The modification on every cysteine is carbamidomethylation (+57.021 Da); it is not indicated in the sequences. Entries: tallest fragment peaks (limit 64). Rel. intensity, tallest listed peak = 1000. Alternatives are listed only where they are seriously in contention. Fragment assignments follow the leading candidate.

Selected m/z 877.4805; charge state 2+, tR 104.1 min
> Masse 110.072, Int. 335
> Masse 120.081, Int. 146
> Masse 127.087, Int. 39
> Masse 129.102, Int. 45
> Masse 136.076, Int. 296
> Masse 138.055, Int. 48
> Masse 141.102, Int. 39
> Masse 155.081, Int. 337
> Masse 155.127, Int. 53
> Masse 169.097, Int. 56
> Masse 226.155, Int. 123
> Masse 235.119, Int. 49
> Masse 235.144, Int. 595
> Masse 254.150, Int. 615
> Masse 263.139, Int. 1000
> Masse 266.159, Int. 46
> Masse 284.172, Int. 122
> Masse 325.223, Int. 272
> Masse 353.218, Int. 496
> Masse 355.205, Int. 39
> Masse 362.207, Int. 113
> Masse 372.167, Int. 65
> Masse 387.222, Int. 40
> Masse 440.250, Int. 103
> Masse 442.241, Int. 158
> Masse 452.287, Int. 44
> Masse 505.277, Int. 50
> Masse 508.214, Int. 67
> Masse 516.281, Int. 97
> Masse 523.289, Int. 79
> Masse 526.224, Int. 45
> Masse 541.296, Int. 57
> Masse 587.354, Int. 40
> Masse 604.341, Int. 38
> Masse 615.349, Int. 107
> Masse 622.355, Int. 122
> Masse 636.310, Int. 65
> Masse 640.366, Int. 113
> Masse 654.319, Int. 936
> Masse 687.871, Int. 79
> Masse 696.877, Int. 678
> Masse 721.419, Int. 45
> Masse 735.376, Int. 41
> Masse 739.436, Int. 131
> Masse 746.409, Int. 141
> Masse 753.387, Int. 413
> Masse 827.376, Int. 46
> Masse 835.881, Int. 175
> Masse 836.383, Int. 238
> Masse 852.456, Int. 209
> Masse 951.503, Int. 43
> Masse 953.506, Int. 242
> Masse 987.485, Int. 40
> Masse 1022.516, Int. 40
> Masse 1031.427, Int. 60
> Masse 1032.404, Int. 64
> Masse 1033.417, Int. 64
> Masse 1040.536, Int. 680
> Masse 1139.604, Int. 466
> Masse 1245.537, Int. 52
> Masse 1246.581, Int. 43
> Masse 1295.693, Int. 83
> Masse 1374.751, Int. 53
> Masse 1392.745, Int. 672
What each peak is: 284.172 (y2) | 355.205 (y3) | 442.241 (y4) | 654.319 (y6) | 753.387 (y7) | 852.456 (y8) | 953.506 (y9) | 1040.536 (y10) | 1139.604 (y11) | 1295.693 (y13) | 1392.745 (y14) | 696.877 (y14++) | 746.409 (y15++) | 263.139 (b2) | 362.207 (b3) | 516.281 (b5) | 615.349 (b6) | 129.102 (y1-H2O) | 266.159 (y2-H2O) | 636.310 (y6-H2O) | 735.376 (y7-H2O) | 1022.516 (y10-H2O) | 687.871 (y14-H2O++) | 235.144 (a2) | 587.354 (a6) | 127.087 (internal PG-CO) | 155.081 (internal PG) | 254.150 (internal VPG) | 353.218 (internal VPGV) | 387.222 (internal VVST) | 440.250 (internal PGVVS) | 508.214 (internal PDSAH) | 541.296 (internal PGVVST) | 110.072 (imm H) | 136.076 (imm Y)
Putative IDs:
1. VYVPGVVSTVVPDSAHK (very high)
Mods: none
Monoisotopic mass: 1752.9410 Da
Precursor mass error: +3.1 ppm
Explained intensity: 80%
Cleavages seen: 13 of 16
From protein: Splicing factor U2AF 65 kDa subunit (U2AF2, P26368)
Observed mass: 1752.946 Da
Order not shown by the fragments: V1-Y2, P12-D13, H16-K17

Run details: Species: Homo sapiens. Sample details: material: cultured cells; method: SILAC triplex (light, medium, heavy), Q Exactive HCD DDA; mixed cell types: embryonic stem cells, embryonic stem cell-derived MSC, bone marrow-derived MSC; extract: cytosolic protein fraction; fraction: 9. Tandem mass spectra were obtained by HCD.